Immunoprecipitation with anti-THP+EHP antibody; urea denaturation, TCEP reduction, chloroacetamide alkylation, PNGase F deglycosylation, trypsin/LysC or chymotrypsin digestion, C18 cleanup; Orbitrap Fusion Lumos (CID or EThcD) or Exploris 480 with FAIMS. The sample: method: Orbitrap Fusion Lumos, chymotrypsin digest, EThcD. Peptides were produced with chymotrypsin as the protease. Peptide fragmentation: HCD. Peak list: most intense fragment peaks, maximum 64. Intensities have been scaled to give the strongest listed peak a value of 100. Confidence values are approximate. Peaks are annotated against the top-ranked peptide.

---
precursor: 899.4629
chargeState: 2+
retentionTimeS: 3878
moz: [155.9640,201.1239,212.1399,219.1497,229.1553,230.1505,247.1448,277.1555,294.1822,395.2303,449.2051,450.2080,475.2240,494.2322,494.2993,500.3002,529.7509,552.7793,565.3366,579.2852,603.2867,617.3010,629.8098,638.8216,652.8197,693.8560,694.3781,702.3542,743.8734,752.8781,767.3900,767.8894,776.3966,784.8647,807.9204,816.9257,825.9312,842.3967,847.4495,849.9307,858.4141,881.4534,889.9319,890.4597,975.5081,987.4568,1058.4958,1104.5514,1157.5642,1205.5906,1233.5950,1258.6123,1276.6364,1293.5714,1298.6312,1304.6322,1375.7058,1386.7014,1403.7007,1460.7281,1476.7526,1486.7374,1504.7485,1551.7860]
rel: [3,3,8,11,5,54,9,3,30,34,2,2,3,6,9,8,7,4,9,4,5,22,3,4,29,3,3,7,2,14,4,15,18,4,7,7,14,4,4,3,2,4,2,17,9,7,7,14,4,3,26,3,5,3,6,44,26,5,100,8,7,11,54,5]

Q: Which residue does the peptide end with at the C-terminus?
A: F, phenylalanine.

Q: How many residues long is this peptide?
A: 15 amino acid residues.

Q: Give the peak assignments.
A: y2 (294.1822), y3 (395.2303), y4 (494.2993), y5 (565.3366), y6 (694.3781), y11 (1298.6312), y13 (1551.7860), y13²⁺ (776.3966), y14²⁺ (849.9307), b2 (247.1448), b4 (500.3002), b7 (847.4495), b8 (975.5081), b9 (1104.5514), b9²⁺ (552.7793), b10 (1233.5950), b10²⁺ (617.3010), b11 (1304.6322), b11²⁺ (652.8197), b12 (1403.7007), b12²⁺ (702.3542), b13 (1504.7485), b13²⁺ (752.8781), b14²⁺ (816.9257), y2-NH3 (277.1555), y13-H2O²⁺ (767.3900), y13-NH3²⁺ (767.8894), b13-H2O (1486.7374), b13-H2O²⁺ (743.8734), b14-H2O²⁺ (807.9204), a2 (219.1497), a11 (1276.6364), a12 (1375.7058), a13 (1476.7526), parent-H2O²⁺ (890.4597), VT internal (201.1239), TK-H2O internal (212.1399), TK internal (230.1505)

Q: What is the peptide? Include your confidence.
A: VFPRPSYQEEAVTKF (prob. 0.99)